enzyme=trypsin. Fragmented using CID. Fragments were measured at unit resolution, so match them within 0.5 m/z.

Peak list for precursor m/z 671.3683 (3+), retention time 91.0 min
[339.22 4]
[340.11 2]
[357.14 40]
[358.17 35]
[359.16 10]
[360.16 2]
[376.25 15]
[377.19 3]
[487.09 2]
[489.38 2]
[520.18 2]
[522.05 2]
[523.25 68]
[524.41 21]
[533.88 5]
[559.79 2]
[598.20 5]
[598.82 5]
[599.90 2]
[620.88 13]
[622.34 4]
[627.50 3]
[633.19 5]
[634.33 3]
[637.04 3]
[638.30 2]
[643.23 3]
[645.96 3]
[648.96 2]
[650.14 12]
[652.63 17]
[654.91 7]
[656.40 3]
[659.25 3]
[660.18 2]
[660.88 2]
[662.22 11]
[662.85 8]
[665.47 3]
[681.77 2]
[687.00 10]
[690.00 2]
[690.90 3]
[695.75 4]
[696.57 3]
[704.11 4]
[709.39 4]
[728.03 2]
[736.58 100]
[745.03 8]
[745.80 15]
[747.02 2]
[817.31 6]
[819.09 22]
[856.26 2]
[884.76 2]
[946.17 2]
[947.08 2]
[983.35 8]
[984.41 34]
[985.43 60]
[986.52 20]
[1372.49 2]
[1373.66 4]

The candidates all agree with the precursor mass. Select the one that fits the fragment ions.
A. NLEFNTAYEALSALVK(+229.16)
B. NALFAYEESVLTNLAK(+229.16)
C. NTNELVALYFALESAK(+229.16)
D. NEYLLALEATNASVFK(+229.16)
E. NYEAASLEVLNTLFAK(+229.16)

Option D.

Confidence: 0.95
Fragment annotation: 376.25 -> y1, 377.19 -> y1 isotope, 520.18 -> b4, 523.25 -> y2, 524.41 -> y2 isotope, 533.88 -> y8++, 598.20 -> y9++, 622.34 -> y3, 633.19 -> b5, 634.33 -> b5 isotope, 643.23 -> b12-H2O++, 652.63 -> b12++, 654.91 -> y10++, 665.47 -> precursor-H2O+++, 687.00 -> b13-H2O++, 695.75 -> b13++, 704.11 -> b6, 709.39 -> y4, 736.58 -> b14-H2O++, 745.80 -> b14++, 817.31 -> b7, 819.09 -> b15++